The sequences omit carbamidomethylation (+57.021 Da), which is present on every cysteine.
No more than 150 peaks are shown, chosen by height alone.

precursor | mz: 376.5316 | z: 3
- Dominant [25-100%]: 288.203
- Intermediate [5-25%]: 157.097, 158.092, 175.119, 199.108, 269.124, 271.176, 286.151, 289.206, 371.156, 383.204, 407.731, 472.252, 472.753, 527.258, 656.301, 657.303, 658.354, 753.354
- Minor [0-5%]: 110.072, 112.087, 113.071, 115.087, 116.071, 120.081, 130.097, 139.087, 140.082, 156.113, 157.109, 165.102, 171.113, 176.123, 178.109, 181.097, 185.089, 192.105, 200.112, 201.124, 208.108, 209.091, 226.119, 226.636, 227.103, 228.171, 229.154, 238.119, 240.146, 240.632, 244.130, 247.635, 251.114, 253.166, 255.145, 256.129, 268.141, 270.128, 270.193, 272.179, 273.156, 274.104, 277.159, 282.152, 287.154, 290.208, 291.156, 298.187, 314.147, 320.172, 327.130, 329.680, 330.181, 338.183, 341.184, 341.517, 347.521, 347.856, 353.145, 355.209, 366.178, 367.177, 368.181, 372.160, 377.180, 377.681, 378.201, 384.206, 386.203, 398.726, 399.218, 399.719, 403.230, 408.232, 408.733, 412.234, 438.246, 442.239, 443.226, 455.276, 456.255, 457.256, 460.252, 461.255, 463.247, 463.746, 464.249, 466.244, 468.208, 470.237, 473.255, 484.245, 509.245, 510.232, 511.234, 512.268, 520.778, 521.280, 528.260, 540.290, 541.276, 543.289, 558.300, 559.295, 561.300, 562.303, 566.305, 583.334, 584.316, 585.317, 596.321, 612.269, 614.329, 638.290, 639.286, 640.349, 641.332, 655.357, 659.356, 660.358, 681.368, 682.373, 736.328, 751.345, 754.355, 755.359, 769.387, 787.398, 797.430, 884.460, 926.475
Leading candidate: SPERPTGDLR
Certainty: high
Modified residues: none
Monoisotopic mass: 1126.5731 Da
Mass error: -0.1 ppm
Annotated peaks: Imm-R-NH3 at 112.087 | a2 at 157.097 | y1-H2O at 157.109 | y1-NH3 at 158.092 | PT-CO internal at 171.113 | y1 at 175.119 | y1 isotope at 176.123 | PT-H2O internal at 181.097 | b2 at 185.089 | PT internal at 199.108 | PT internal isotope at 200.112 | PE-H2O internal at 209.091 | PE internal at 227.103 | PTG-H2O internal at 238.119 | PTG internal at 256.129 | ER-H2O internal at 268.141 | y2-H2O at 270.193 | y2-NH3 at 271.176 | y2-NH3 isotope at 272.179 | TGD internal at 274.104 | ER internal at 286.151 | ER internal isotope at 287.154 | y2 at 288.203 | y2 isotope at 289.206 | y2 2nd isotope at 290.208 | y6^2 at 329.680 | y6^2 isotope at 330.181 | y9^3 at 347.521 | y9^3 isotope at 347.856 | RPT internal at 355.209 | PTGD internal at 371.156 | PTGD internal isotope at 372.160 | PER internal at 383.204 | PER internal isotope at 384.206 | y3-NH3 at 386.203 | y7-H2O^2 at 398.726 | y7-NH3^2 at 399.218 | y7-NH3^2 isotope at 399.719 | y3 at 403.230 | y7^2 at 407.731 | y7^2 isotope at 408.232 | y7^2 2nd isotope at 408.733 | RPTG internal at 412.234 | y4-H2O at 442.239 | y4-NH3 at 443.226 | y4 at 460.252 | y4 isotope at 461.255 | y8-H2O^2 at 463.247 | y8-H2O^2 isotope at 463.746 | y8-H2O^2 2nd isotope at 464.249 | b4 at 470.237 | y8^2 at 472.252 | y8^2 isotope at 472.753 | y8^2 2nd isotope at 473.255 | y9-NH3^2 at 512.268 | y9^2 at 520.778 | y9^2 isotope at 521.280 | y5-H2O at 543.289 | y5 at 561.300 | y5 isotope at 562.303 | y6-NH3 at 641.332 | y6 at 658.354 | y6 isotope at 659.356 | y6 2nd isotope at 660.358 | y7-NH3 at 797.430 | y8-NH3 at 926.475

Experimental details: Sample details: run type: standard. Fragmentation was carried out by HCD. Origin: chemical peptide synthesis.